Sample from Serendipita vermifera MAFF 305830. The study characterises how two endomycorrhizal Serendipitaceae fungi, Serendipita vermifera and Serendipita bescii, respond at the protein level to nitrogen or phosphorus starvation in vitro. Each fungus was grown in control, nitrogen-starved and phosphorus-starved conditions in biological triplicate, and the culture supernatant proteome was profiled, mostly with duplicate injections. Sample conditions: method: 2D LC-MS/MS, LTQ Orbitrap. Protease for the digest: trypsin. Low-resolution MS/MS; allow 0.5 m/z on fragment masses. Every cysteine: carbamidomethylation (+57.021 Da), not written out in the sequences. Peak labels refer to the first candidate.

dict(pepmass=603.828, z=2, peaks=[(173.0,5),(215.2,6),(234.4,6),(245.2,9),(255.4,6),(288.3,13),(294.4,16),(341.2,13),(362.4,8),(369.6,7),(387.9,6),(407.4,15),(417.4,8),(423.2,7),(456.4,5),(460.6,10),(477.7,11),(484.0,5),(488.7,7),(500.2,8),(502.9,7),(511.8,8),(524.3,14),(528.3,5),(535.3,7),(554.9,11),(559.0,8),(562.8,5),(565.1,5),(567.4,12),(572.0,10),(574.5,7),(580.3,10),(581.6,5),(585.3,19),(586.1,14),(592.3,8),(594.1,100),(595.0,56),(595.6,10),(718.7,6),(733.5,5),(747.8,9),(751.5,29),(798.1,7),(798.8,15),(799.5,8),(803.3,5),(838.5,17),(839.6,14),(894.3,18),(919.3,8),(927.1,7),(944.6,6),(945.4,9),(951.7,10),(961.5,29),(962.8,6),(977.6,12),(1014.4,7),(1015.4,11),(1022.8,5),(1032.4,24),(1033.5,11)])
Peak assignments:
y2: 288.3
b5: 456.4
y9 2+: 511.8
y6-H2O: 733.5
y6: 751.5
y7: 838.5
y8: 951.7
Leading candidate: IAALSYQGDLR
How sure: firm, 99%
Chemical formula: C53H87N15O17; Cleavages seen: 5 of 10; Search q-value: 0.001; Protein's organism: Serendipita vermifera; Residues whose order the peaks leave open: I1-A2, Y6-D9, L10-R11